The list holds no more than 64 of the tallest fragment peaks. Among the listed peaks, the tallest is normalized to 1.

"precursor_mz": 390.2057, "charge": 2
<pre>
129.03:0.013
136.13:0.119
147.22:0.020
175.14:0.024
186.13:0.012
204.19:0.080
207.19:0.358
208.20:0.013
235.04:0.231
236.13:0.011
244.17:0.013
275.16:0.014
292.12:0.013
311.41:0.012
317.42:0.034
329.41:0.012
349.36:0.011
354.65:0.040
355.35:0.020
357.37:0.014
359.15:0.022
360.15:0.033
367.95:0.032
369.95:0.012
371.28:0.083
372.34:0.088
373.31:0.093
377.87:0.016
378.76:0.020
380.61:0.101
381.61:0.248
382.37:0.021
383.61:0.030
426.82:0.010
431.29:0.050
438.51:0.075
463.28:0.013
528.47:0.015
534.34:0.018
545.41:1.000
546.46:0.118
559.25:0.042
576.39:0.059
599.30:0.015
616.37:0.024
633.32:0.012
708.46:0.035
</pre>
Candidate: AYNNLGK
Probability correct: 99%
PTMs: none
Chemical formula: C34H54N10O11
Theoretical neutral mass: 778.3974 Da
Precursor mass error: -0.6 ppm
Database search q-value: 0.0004
Marked peaks:
  204.19 y2
  317.42 y3
  431.29 y4
  545.41 y5
  708.46 y6
  235.04 b2
  576.39 b5
  559.25 b5-NH3
  616.37 b6-NH3
  207.19 a2
  381.61 precursor-H2O++
  136.13 Y immonium
  546.46 y5 13C

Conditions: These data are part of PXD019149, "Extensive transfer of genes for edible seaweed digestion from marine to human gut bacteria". Sample from Bacteroides thetaiotaomicron. Sample conditions: strain: 3731. The sample was digested using trypsin. Acquisition: CID on LTQ Orbitrap Classic. Fragments were measured at unit resolution, so match them within 0.5 m/z.